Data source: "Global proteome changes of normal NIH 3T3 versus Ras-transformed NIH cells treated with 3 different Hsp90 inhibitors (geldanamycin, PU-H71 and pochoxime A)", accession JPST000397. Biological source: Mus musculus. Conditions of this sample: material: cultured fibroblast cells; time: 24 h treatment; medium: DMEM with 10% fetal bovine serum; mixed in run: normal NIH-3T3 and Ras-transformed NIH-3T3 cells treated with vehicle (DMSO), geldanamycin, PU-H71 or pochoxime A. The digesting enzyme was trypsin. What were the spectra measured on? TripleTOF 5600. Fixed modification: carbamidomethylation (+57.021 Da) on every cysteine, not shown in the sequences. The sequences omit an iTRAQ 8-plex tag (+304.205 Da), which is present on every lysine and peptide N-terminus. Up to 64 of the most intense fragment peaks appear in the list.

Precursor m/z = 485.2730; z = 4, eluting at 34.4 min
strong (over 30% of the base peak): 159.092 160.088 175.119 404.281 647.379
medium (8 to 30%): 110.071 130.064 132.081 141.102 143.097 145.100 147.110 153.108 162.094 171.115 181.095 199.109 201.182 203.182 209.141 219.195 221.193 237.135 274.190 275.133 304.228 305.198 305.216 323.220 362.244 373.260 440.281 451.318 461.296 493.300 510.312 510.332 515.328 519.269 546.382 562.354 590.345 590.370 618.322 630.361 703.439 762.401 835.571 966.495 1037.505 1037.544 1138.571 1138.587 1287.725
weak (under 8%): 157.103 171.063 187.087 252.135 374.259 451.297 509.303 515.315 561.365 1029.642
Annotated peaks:
* 175.119 = y(1)
* 274.190 = y(2)
* 373.260 = y(3)
* 510.312 = y(4)
* 647.379 = y(5)
* 762.401 = y(6)
* 966.495 = y(8)
* 1037.544 = y(9)
* 519.269 = y(9)(2+)
* 1138.571 = y(10)
* 618.322 = y(11)(2+)
* 404.281 = b(1)
* 590.370 = b(2)
* 703.439 = b(3)
* 171.115 = int PT-28
* 199.109 = int PT
* 209.141 = int HV-28
* 237.135 = int HV
* 110.071 = imm H
* 159.092 = imm W
* 305.216 = tag ion
Peptide candidates: {"VWLPTAGFDHHVVR": "90%"}
Mods: only the fixed ones; Precursor error: +2.6 ppm; Matched intensity: 48%; Backbone bonds with an ion: 12 of 13; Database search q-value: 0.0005; From protein: Phosphatidylinositol 4-kinase beta (Pi4kb, Q8BKC8); Residues whose order the peaks leave open: G7-F8